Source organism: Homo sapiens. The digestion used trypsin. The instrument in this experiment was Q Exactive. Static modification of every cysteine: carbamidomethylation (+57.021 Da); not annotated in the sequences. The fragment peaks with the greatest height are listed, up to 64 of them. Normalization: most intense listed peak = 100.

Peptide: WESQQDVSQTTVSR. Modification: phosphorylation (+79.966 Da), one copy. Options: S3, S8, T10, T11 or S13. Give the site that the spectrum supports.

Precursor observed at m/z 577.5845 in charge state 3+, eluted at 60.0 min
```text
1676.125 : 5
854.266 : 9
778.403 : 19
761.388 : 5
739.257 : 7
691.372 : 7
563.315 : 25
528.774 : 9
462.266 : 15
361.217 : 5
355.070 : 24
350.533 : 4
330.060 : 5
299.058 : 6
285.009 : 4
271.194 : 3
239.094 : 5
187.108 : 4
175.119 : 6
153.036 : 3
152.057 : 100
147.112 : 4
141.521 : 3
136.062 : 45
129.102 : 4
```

It sits on S3: WES(+79.97)QQDVSQTTVSR. b5 at 739.257, y7 at 778.403 and b6 at 854.266 can be matched with the modification on S3, but not with it on S8. Looking at y5 at 563.315, y7 at 778.403 and b6 at 854.266, the match is with S3, not with T10. S3 fits y4 at 462.266, y5 at 563.315 and y7 at 778.403; the alternative, T11, fails to.

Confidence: 99%
Fragment ions: 175.12 = y1; 361.22 = y3; 462.27 = y4; 563.32 = y5; 691.37 = y6; 739.26 = b5; 761.39 = y7-NH3; 778.40 = y7; 854.27 = b6